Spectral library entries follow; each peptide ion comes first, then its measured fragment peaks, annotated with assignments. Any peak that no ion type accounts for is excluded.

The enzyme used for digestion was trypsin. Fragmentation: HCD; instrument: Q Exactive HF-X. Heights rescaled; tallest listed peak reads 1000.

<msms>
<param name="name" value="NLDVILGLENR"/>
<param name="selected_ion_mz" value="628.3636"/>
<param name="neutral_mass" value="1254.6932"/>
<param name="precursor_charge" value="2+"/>
<mass>1028.5873 913.5587 814.4886 701.4031 684.3776 588.3181 571.2905 555.3209 538.2969 531.2959 527.3264 442.2348 441.2776 425.2096 418.2086 414.2409 343.1656 328.1913 326.1380 325.1551 289.1657 228.1374 227.1784 215.1058 213.1620 211.1105 210.1266 200.1421 199.1830 187.1096 185.1674 175.1214</mass>
<intensity>795 374 813 900 34 976 39 136 41 102 33 394 40 52 96 88 640 110 62 48 195 950 65 59 45 127 66 1000 52 42 53 86</intensity>
<ann>"y9" "y8" "y7" "y6" "y6-NH3" "y5" "y5-NH3" "b5" "b5-NH3" "y4" "a5" "b4" "int. LDVI" "b4-NH3" "y3" "a4" "b3" "int. LDV" "b3-NH3" "b3-H2O" "y2" "b2" "int. IL" "int. DV" "int. VI" "b2-NH3" "b2-H2O" "a2" "int. IL-CO" "int. DV-CO" "int. VI-CO" "y1"</ann>
</msms>
Chance of being right: 99%

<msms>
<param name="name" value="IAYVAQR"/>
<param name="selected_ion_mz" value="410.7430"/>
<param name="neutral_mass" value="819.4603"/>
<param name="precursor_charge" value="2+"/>
<mass>707.3930 636.3548 473.2895 374.2198 185.1311 175.1215 157.1358 136.0776</mass>
<intensity>584 1000 376 403 355 317 503 654</intensity>
<ann>"y6" "y5" "y4" "y3" "b2" "y1" "a2" "Y immonium"</ann>
</msms>
Chance of being right: 98%

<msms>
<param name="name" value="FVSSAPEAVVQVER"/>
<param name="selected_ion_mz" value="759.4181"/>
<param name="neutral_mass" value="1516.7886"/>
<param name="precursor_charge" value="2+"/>
<mass>1271.6757 1184.6437 1097.6062 1026.5707 929.5152 800.4725 729.4337 630.3671 531.2963 513.7892 492.2504 474.2418 464.2544 334.1804 298.1436 247.1473 227.1059 219.1521 175.1212 120.0826 102.0566</mass>
<intensity>262 77 94 1000 42 95 68 86 57 231 40 99 60 86 34 274 39 427 48 459 35</intensity>
<ann>"y12" "y11" "y10" "y9" "y8" "y7" "y6" "y5" "y4" "y9^2" "b5" "b5-H2O" "a5" "b3" "int. APE" "b2" "int. PE" "a2" "y1" "F immonium" "E immonium"</ann>
</msms>
Chance of being right: 90%

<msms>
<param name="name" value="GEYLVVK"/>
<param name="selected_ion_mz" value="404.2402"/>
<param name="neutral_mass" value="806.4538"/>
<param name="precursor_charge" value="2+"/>
<mass>732.4423 621.4047 458.3392 376.2280 350.1380 345.2541 277.1581 249.1629 246.1844 228.1738 213.1627 187.0738 185.1670 159.0786 147.1148 136.0775 130.0881 129.1040 102.0566</mass>
<intensity>35 553 232 284 68 290 358 222 436 65 61 333 35 743 425 1000 198 330 194</intensity>
<ann>"y6-H2O" "y5" "y4" "int. YLV" "b3" "y3" "int. YL" "int. YL-CO" "y2" "y2-H2O" "int. LV" "b2" "int. LV-CO" "a2" "y1" "Y immonium" "y1-NH3" "y1-H2O" "E immonium"</ann>
</msms>
Chance of being right: 99%